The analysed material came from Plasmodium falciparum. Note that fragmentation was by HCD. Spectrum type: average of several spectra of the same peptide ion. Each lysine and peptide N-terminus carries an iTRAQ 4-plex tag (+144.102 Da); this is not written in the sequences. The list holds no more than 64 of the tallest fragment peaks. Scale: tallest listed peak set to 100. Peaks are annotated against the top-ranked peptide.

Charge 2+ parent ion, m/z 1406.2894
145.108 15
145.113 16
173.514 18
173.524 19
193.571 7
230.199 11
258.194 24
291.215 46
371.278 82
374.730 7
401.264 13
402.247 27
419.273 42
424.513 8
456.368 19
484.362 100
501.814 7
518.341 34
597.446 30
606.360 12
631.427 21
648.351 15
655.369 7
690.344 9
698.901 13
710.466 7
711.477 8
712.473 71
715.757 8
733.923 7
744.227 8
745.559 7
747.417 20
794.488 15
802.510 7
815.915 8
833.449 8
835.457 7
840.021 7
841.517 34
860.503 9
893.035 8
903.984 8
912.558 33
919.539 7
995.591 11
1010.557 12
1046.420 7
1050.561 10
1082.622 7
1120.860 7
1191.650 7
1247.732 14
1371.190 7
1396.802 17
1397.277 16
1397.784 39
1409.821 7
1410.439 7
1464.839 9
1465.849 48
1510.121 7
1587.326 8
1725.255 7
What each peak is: 291.22 (y1+) | 419.27 (y2+) | 518.34 (y3+) | 631.43 (y4+) | 794.49 (y5+) | 1010.56 (y7+) | 1396.80 (y9+) | 1050.56 (y16++) | 258.19 (b1+) | 371.28 (b2+) | 484.36 (b3+) | 597.45 (b4+) | 712.47 (b5+) | 841.52 (b6+) | 912.56 (b7+) | 401.26 (y2-H2O+) | 402.25 (y2-NH3+) | 747.42 (y10-H2O++) | 995.59 (b8-H2O+) | 1082.62 (b9-H2O+) | 230.20 (a1+) | 456.37 (a3+) | 1397.28 (precursor-H2O++) | 1397.78 (precursor-NH3++) | 145.11 (whole tag)
Putative IDs:
1. ILILDEATSSLDNKSEYLVQK - 99%
Modified residues: only the fixed ones
Explained intensity: 66%
From protein: Multidrug resistance protein 1 (PF3D7_0523000, Q7K6A5)
Position in protein: 583-603
Order taken from the database: T8-D12, N13-K14, S15-E16